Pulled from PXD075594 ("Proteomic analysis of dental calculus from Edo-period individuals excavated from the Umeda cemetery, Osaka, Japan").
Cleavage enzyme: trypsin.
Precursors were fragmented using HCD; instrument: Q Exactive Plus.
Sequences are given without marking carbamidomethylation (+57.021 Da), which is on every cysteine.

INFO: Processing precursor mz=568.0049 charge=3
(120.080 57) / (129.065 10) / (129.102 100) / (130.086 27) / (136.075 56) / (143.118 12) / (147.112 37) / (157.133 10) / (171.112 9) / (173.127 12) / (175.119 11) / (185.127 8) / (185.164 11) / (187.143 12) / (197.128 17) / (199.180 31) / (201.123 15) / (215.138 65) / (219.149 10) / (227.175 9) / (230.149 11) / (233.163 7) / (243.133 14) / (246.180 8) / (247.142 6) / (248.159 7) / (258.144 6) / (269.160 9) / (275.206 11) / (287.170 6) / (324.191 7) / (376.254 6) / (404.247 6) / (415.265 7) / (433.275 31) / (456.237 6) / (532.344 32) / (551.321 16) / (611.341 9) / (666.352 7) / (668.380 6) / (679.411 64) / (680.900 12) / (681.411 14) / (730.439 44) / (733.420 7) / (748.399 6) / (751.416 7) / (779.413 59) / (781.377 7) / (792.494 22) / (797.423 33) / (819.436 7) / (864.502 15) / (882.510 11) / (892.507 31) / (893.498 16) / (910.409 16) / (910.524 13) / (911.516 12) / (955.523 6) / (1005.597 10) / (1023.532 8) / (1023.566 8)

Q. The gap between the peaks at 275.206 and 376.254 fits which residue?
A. A difference of 101.048 is observed; it matches threonine (T), residue mass 101.048.

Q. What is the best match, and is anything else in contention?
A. EIVARGGNILFVGTKK
ID confidence: 0.99

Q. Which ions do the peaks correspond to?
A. y1 at 147.112, y2 at 275.206, y3 at 376.254, y4 at 433.275, y5 at 532.344, y6 at 679.411, y7 at 792.494, y13++ at 680.900, y14++ at 730.439, b2 at 243.133, b8 at 797.423, y1-H2O at 129.102, y1-NH3 at 130.086, y4-H2O at 415.265, b3-H2O at 324.191, b7-NH3 at 666.352, b8-H2O at 779.413, a2 at 215.138, internal VA-CO at 143.118, internal VA at 171.112, internal IL-CO at 199.180, internal FV-CO at 219.149, internal IL at 227.175, internal TK at 230.149, internal FV at 247.142, internal VGT at 258.144, internal GTK-H2O at 269.160, internal GTK at 287.170, imm F at 120.080

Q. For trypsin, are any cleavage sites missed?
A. The chain stayed uncut after R5 and K15, which makes 2.

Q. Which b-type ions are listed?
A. b2 and b8.